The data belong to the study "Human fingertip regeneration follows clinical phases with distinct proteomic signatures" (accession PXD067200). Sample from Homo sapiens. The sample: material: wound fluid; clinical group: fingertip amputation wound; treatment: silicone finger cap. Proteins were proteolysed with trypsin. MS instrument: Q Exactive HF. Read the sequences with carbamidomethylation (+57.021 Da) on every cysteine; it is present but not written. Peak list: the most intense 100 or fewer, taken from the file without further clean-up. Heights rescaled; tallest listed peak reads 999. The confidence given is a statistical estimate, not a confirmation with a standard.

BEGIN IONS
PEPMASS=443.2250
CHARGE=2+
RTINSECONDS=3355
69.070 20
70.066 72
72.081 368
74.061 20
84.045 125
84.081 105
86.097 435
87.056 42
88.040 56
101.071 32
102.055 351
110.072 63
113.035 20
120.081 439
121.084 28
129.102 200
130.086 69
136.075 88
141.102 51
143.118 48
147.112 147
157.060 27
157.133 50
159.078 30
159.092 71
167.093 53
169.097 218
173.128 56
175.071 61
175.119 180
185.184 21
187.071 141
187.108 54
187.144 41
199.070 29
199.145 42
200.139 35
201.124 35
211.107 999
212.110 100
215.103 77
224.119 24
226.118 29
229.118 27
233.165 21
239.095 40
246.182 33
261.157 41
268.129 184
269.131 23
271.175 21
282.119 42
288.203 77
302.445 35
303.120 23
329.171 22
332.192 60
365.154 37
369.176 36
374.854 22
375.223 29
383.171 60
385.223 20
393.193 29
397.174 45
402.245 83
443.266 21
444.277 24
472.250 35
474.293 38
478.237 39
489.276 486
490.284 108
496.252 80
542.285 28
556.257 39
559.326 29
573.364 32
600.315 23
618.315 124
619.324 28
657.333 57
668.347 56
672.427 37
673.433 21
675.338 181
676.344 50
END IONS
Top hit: LN(-17.03)GESNLR [favoured, 75%]
Precursor neutral mass: 884.435 Da
Peak identities: 84.045 immonium E-H2O | 86.097 immonium L/I | 87.056 immonium N | 102.055 immonium E | 159.078 GE-CO internal | 175.119 y1 | 187.071 GE internal | 211.107 b2 | 212.110 b2 iso1 | 268.129 b3 | 269.131 b3 iso1 | 271.175 y2-NH3 | 288.203 y2 | 329.171 y6-H2O++ | 369.176 a4 | 385.223 y3-NH3 | 397.174 b4 | 402.245 y3 | 472.250 y4-NH3 | 489.276 y4 | 600.315 y5-H2O | 618.315 y5 | 619.324 y5 iso1 | 657.333 y6-H2O | 675.338 y6 | 676.344 y6 iso1